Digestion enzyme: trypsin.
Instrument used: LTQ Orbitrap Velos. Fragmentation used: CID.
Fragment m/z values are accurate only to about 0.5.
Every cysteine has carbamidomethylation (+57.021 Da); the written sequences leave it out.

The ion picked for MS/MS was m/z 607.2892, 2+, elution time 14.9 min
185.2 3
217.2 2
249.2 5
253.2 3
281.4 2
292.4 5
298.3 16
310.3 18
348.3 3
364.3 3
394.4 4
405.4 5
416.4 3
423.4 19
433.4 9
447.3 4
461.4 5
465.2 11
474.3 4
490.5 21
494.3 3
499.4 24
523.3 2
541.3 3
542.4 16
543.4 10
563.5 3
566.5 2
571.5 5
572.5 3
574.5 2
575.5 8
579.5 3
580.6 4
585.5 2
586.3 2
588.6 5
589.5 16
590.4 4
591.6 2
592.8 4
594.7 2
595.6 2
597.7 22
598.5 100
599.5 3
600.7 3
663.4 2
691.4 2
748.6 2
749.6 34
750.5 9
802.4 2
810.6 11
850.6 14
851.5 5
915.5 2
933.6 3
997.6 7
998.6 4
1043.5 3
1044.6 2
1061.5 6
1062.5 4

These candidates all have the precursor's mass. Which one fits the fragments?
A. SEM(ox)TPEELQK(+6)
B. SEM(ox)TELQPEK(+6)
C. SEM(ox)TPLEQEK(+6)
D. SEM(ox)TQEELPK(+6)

Option A.

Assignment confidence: very strong, 99%
Annotation:
- 281.4: y2 +QK(+6)
- 394.4: y3 +L
- 523.3: y4 +E
- 749.6: y6 +PE
- 850.6: y7 +T
- 997.6: y8 +M(ox)
- 499.4: y8 2+
- 217.2: b2 +SE
- 364.3: b3 +M(ox)
- 465.2: b4 +T
- 691.4: b6 +PE
- 933.6: b8 +EL
- 1061.5: b9 +Q
- 490.5: y8-H2O 2+
- 447.3: b4-H2O
- 802.4: b7-H2O
- 915.5: b8-H2O
- 1043.5: b9-H2O
- 598.5: precursor-H2O 2+
- 750.5: y6 iso1
- 851.5: y7 iso1
- 998.6: y8 iso1
- 1062.5: b9 iso1